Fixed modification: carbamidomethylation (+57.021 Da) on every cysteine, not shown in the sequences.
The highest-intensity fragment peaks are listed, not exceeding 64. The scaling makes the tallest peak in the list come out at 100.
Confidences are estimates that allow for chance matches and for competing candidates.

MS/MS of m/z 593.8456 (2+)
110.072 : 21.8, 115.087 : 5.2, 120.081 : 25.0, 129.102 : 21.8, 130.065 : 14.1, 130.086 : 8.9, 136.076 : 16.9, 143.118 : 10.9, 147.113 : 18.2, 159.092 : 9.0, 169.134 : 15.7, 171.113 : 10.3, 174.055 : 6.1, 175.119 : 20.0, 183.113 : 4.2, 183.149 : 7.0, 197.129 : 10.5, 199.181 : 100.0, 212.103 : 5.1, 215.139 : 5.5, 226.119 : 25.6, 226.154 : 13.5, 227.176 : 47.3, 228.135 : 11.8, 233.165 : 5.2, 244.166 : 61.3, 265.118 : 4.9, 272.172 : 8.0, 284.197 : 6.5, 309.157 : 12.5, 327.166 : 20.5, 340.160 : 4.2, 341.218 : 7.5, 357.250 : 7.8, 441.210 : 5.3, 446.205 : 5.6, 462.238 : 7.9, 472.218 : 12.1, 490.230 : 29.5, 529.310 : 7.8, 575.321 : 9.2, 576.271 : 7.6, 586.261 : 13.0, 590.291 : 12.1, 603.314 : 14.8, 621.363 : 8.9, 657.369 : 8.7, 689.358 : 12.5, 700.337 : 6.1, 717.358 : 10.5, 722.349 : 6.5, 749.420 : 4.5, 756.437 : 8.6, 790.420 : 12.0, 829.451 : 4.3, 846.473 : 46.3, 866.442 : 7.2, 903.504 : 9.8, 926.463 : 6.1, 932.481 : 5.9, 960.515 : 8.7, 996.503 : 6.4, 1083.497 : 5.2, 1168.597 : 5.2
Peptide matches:
1) LLNPQTYIPK, very strong
Cleavages seen: 7 of 9; Measured neutral mass: 1185.677 Da
Fragment ions:
129.10,y1-H2O
130.09,y1-NH3
136.08,immonium Y
147.11,y1
199.18,a2
226.15,y2-H2O
227.18,b2
244.17,y2
309.16,internal PQT-H2O
327.17,internal PQT
340.16,internal NPQ
341.22,b3
357.25,y3
441.21,internal NPQT
490.23,internal PQTY
603.31,internal PQTYI
621.36,y5
749.42,y6
829.45,y7-NH3
846.47,y7
960.52,y8

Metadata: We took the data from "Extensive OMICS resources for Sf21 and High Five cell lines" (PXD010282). The study's record names Spodoptera frugiperda and Trichoplusia ni. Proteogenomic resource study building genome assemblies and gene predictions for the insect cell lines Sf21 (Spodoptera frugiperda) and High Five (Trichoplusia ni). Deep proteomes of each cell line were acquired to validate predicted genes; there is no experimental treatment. Sample conditions: strain: Sf21; material: cells; extract: tryptic peptides, high pH reversed-phase prefractionated; method: MaxQuant Andromeda peak list, HCD FTMS. Proteins were subjected to digestion with trypsin. Note that fragments of known charge are reported as if singly charged.